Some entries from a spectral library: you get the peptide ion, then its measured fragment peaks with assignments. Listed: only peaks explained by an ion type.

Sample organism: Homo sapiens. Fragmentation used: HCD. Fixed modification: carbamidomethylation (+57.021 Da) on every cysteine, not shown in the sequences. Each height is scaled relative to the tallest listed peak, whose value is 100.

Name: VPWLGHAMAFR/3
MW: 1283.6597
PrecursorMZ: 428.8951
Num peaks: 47
110.072 32 imm(H)
120.082 7 imm(F)
158.093 8 y1-NH3
159.092 25 imm(W)
167.094 8 internal GH-CO
169.134 14 a2
175.091 5 internal AM-CO
175.120 28 y1
181.109 3 internal HA-CO
195.089 18 internal GH
197.129 6 b2
203.086 5 internal AM
209.104 7 internal HA
256.146 43 internal PW-CO
266.126 10 internal GHA
272.177 26 internal WL-CO
274.123 3 internal AMA
284.141 42 internal PW
300.172 8 internal WL
305.162 10 y2-NH3
308.173 13 internal LGH
322.189 10 y2
357.193 3 internal WLG
366.686 39 y6(2+)
376.202 6 y3-NH3
379.211 6 internal LGHA
393.227 39 y3
395.196 29 y7(2+)
395.873 12 y10(3+)
397.225 6 internal PWL
451.739 27 y8(2+)
454.248 10 internal PWLG
494.251 3 internal WLGH
507.242 3 y4-NH3
524.267 75 y4
536.266 29 y9-NH3(2+)
544.779 20 y9(2+)
578.279 3 y5-NH3
591.307 10 internal PWLGH
593.307 3 y10(2+)
595.305 100 y5
662.341 3 internal PWLGHA
732.364 19 y6
772.366 3 y7-NH3
789.386 90 y7
902.471 41 y8
1088.546 5 y9
Estimated confidence: 99%

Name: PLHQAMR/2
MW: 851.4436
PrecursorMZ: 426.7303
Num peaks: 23
110.072 32 imm(H)
175.120 12 y1
183.150 42 a2
193.134 4 b2-H2O
211.145 13 b2
223.155 1 internal LH-CO
251.151 8 internal LH
266.124 5 internal HQ
289.132 1 y2-NH3
306.160 4 y2
321.662 100 y5(2+)
337.165 1 internal HQA
348.204 9 b3
369.690 2 y6-NH3(2+)
377.197 21 y3
417.723 4 precursor-H2O(2+)
476.262 1 b4
487.245 5 y4-H2O
488.231 7 y4-NH3
505.257 63 y4
625.292 4 y5-NH3
642.316 93 y5
755.399 24 y6
Estimated confidence: 99%

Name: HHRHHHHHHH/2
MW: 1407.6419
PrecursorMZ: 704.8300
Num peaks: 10
110.072 55 imm(H)
156.077 97 y1
275.127 100 b2
293.136 67 y2
430.195 12 y3
567.260 20 y4
618.784 15 b9-NH3(2+)
695.814 78 precursor-H2O(2+)
841.386 18 y6
978.453 32 y7
Estimated confidence: 99%

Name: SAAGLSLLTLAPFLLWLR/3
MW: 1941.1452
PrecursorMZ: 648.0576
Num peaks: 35
120.081 5 imm(F)
131.082 17 a2
159.077 19 b2
175.119 6 y1
201.124 2 internal LS
217.134 9 internal PF-CO
230.113 5 b3
245.129 11 internal PF
258.145 1 internal GLS
269.126 2 b4-H2O
287.134 5 b4
288.202 2 y2
358.214 7 internal PFL
371.227 2 internal GLSL
372.225 2 a5
400.221 6 b5
415.256 2 internal SLLT
469.242 5 b6-H2O
472.789 22 y7(2+)
474.284 14 y3
487.250 2 b6
582.325 6 b7-H2O
587.369 20 y4
600.334 5 b7
695.409 2 b8-H2O
700.451 24 y5
713.419 2 b8
796.457 17 b9-H2O
814.466 3 b9
847.518 14 y6
927.549 3 b10
944.572 100 y7
1015.613 17 y8
1128.687 8 y9
1229.737 9 y10
Estimated confidence: 99%

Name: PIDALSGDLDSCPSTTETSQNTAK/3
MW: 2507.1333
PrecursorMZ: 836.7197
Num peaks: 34
129.102 53 y1-H2O
133.043 51 imm(C(cam))
147.113 36 y1
167.082 16 internal PS-H2O
183.149 58 a2
185.092 28 internal PS
201.124 37 y2-NH3
203.066 21 internal DS
211.145 26 b2
218.150 23 y2
229.118 28 internal ID
326.171 66 b3
373.173 12 internal LSGD
387.187 12 internal DALS
397.207 94 b4
433.241 32 y4
482.297 24 a5
510.290 55 b5
516.224 16 internal PSTTE
648.328 25 y6
749.374 59 y7
769.372 60 b8
860.401 17 y8-H2O
878.412 34 y8
882.454 23 b9
961.454 19 y9-H2O
979.471 43 y9
997.474 29 b10
1062.497 17 y10-H2O
1080.502 31 y10
1167.540 47 y11
1244.529 16 b12
1246.576 30 y12-H2O
1264.599 100 y12
Estimated confidence: 99%

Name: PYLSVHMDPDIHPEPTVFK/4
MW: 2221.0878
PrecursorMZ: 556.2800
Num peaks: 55
110.072 100 imm(H)
120.082 47 imm(F)
129.103 34 y1-H2O
130.087 25 y1-NH3
136.076 28 imm(Y)
147.114 26 y1
171.113 5 internal PT-CO
173.129 15 internal LS-CO
181.098 11 internal PT-H2O
199.109 22 internal PT
201.125 11 internal LS
213.088 15 internal DP
223.156 8 internal IH-CO
227.104 20 internal PE
233.130 63 a2
237.136 5 internal VH
251.151 41 internal IH
261.125 33 b2
269.108 10 internal HM
276.172 6 y2-H2O
277.156 6 y2-NH3
280.167 19 internal PTV-H2O
294.183 28 y2
298.177 11 internal PTV
324.170 9 internal SVH
328.116 5 internal DPD
349.189 8 b6(2+)
374.210 8 b3
384.135 26 internal HMD
393.251 7 y3
409.219 8 y7(2+)
437.251 7 internal LSVH
443.227 13 b4-H2O
455.212 5 internal SVHM
461.239 5 b4
463.233 14 internal PDIH
472.223 9 b8(2+)
477.760 7 y8(2+)
524.276 10 internal PEPTV
534.298 5 y9(2+)
542.306 7 b5-H2O
573.342 7 y5-H2O
578.265 12 b10(2+)
591.353 60 y5
640.334 21 y11(2+)
689.332 9 y12-NH3(2+)
697.367 6 b6
720.392 5 y6
799.438 6 y7-H2O
817.450 79 y7
828.402 5 b7
943.439 14 b8
954.503 5 y8
1155.517 13 b10
1268.592 6 b11
Estimated confidence: 99%